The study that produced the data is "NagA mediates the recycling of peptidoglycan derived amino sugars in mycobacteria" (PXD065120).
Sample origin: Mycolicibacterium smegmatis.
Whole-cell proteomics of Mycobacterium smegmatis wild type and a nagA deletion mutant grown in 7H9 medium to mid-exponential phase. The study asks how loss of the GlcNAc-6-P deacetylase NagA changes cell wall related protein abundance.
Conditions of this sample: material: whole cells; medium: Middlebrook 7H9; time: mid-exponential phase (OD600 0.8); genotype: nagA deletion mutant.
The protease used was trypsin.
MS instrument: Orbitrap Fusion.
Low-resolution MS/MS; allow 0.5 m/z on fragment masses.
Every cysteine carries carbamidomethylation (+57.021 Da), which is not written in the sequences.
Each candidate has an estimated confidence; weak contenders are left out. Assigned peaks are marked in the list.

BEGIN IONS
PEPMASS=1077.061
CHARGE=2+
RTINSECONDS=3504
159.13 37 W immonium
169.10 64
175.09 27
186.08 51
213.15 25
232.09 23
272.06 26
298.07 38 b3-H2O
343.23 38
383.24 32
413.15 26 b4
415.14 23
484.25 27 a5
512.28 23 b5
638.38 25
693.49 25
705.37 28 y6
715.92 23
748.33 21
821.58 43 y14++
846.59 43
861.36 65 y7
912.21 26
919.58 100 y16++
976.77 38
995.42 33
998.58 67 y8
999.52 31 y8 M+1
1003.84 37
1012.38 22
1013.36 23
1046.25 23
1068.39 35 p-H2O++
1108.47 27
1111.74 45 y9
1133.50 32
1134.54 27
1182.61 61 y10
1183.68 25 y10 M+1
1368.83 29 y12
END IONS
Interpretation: ISDPVWSSVALHRPAEFNK
ID confidence: 99%
Chemical formula: C98H149N27O28; Monoisotopic mass: 2152.1065 Da; Share of listed intensity explained: 48%; Cleavages seen: 9 of 18; Protein's organism: Mycolicibacterium smegmatis